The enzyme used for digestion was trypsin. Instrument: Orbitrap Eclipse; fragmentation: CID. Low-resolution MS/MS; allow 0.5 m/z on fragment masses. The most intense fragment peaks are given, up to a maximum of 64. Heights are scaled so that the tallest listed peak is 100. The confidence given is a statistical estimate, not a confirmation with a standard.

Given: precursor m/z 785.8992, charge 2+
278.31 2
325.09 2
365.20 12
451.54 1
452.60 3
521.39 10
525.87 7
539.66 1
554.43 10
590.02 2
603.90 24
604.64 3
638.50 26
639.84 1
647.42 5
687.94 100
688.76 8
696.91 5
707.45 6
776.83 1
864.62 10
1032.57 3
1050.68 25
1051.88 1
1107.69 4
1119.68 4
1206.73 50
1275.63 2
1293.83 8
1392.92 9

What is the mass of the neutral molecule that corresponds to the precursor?
Mass (neutral) 1569.784 Da, computed as (m/z − 1.00728) × 2.

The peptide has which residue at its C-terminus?
Cysteine (C).

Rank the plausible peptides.
(tmtpro)-FSPDLWGVSVC(cam) [0.99]

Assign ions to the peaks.
y2 (278.31), y3 (365.20), y6 (707.45), y9 (1032.57), y10 (1119.68), b1 (452.60), b5 (864.62), b6 (1050.68), b7 (1107.69), b8 (1206.73), b9 (1293.83), b10 (1392.92), y5 or b2-H2O (521.39), b6 isotope (1051.88)

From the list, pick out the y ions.
y2, y3, y6, y9 and y10.

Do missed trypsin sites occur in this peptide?
Missed cleavages: none.

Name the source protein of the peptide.
Glutaminase kidney isoform, mitochondrial (Gls, D3Z7P3), residues 261 to 271.

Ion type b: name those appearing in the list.
b1, b5, b6, b7, b8, b9 and b10.